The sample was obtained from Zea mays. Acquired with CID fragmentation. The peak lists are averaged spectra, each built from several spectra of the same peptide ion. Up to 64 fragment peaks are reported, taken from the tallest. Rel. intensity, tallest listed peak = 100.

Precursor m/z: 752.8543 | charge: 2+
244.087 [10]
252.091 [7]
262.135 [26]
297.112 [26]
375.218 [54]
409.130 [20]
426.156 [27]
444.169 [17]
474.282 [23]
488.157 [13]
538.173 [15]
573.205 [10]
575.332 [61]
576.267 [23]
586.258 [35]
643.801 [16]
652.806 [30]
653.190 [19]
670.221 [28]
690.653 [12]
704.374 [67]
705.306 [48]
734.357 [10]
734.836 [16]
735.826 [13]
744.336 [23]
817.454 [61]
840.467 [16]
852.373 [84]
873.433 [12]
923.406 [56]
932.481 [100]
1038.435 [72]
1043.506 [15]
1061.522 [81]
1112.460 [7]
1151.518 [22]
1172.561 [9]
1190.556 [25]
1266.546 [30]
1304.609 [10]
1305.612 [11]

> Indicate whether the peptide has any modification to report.
Nope.

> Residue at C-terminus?
Lysine, i.e. K.

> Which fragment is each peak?
  262.135 y2
  375.218 y3
  474.282 y4
  575.332 y5
  704.374 y6
  817.454 y7
  932.481 y8
  1061.522 y9
  1190.556 y10
  1304.609 y11
  652.806 y11^2
  444.169 b4
  573.205 b5
  1043.506 y9-H2O
  1172.561 y10-H2O
  643.801 y11-H2O^2
  297.112 b3-H2O
  426.156 b4-H2O
  670.221 b6-H2O
  1112.460 b10-H2O
  744.336 prec-NH3^2
  244.087 internal-NE
  488.157 internal-NEED
  1305.612 y11+i

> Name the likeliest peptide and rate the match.
EANEEDLETVLDK (confidence 99%)

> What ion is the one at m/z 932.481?
It is y8 at m/z 932.481: the last 8 residues (DLETVLDK), charge 1+.

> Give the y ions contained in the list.
y2, y3, y4, y5, y6, y7, y8, y9, y10 and y11.